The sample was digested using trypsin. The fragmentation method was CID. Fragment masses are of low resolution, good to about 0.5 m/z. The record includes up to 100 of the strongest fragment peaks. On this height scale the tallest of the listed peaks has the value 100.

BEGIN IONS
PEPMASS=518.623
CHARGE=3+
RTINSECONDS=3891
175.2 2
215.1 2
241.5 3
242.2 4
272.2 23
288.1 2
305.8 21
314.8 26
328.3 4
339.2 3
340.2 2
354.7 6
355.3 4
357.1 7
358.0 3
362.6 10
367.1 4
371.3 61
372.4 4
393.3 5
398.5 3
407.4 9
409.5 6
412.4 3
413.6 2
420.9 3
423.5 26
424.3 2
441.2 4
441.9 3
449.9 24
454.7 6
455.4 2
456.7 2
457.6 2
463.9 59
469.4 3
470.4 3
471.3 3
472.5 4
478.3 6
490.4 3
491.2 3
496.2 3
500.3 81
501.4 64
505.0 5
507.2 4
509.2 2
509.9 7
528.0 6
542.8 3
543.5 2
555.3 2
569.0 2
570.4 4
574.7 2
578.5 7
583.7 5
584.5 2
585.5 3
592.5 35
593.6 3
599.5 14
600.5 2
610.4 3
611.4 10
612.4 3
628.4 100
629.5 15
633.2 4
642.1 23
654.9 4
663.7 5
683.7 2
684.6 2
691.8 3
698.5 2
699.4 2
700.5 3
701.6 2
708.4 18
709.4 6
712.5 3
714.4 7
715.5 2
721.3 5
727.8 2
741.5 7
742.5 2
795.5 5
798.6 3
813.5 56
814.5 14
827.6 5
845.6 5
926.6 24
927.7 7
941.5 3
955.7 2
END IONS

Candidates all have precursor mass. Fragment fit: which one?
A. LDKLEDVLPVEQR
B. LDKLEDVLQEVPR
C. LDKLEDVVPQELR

Answer: B
b and y ion matches: 20 for A, 25 for B and 21 for C.

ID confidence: 0.99
Ions assigned:
175.2 y1
272.2 y2
314.8 y5++
339.2 b3-H2O
371.3 y3
372.4 y3 isotope
407.4 b7++
463.9 b8++
470.4 b4
478.3 y8++
500.3 y4
542.8 y9++
592.5 b10++
599.5 b5 or y10++
610.4 y5-H2O
611.4 y5-NH3
612.4 y5-NH3 isotope
628.4 y5
629.5 y5 isotope
642.1 b11++
714.4 b6
715.5 b6 isotope
741.5 y6
742.5 y6 isotope
813.5 b7
814.5 b7 isotope
926.6 b8
927.7 b8 isotope